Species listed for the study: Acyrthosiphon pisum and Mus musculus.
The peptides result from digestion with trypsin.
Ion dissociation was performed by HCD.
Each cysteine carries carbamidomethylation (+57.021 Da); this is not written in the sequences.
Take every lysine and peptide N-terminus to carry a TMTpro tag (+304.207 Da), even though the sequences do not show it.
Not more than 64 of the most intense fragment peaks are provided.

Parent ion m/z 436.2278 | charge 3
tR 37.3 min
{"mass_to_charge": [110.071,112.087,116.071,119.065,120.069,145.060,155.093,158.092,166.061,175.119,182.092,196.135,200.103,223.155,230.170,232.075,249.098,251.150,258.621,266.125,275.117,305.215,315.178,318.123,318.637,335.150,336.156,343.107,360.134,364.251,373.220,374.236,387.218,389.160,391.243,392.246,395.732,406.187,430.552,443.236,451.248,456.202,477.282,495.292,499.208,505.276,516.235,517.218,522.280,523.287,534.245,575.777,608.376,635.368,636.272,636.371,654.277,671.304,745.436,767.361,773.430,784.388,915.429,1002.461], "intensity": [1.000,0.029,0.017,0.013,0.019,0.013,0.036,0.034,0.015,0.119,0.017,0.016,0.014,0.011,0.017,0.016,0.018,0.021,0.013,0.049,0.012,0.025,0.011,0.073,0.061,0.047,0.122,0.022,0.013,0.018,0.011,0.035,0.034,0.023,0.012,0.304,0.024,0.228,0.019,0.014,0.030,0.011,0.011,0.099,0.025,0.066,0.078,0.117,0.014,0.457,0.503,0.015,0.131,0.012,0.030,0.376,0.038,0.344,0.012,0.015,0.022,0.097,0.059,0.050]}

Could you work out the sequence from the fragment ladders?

The 3+ precursor ion, m/z 436.2278, has neutral mass 1305.662 Da.

Series: y; read from: C-terminus; start: water plus a proton (19.018):
y1 175.119: +156.101 = R
y2 335.150: +160.031 = C(+57.02)
y3 406.187: +71.037 = A
y4 534.245: +128.058 = Q
y5 671.304: +137.059 = H
y6 784.388: +113.084 = L/I
y7 915.429: +131.041 = M
Remaining mass between the last y ion and MH+: 391.24 = S with the terminal +304.21

b series, N-terminal end first, starting from the mass of a proton (1.007):
b1 392.246: +391.239 = S with the terminal +304.21
b2 523.287: +131.041 = M
b3 636.371: +113.084 = L/I
b4 773.430: +137.059 = H

The sequence assigned to this spectrum is SMLHQACR, and its computed mass is 1305.661 Da. The steps do not tell L from I, so the letters chosen there are not shown by the ladders.

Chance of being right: 0.99
Interpreted peaks:
immonium H 110.071
immonium R-NH3 112.087
y1-NH3 158.092
y1 175.119
internal QA 200.103
internal LH-CO 223.155
internal AC 232.075
internal LH 251.150
internal HQ 266.125
whole tag 305.215
y2-NH3 318.123
y2 335.150
y5 2+ 336.156
internal QAC 360.134
a1 364.251
b4 2+ 387.218
y3-NH3 389.160
b1 392.246
y3 406.187
p-NH3 3+ 430.552
b5 2+ 451.248
a2 495.292
b2-H2O 505.276
y4-H2O 516.235
y4-NH3 517.218
b2 523.287
y4 534.245
a3 608.376
b3 636.371
y5-NH3 654.277
y5 671.304
a4 745.436
y6-NH3 767.361
b4 773.430
y6 784.388
y7 915.429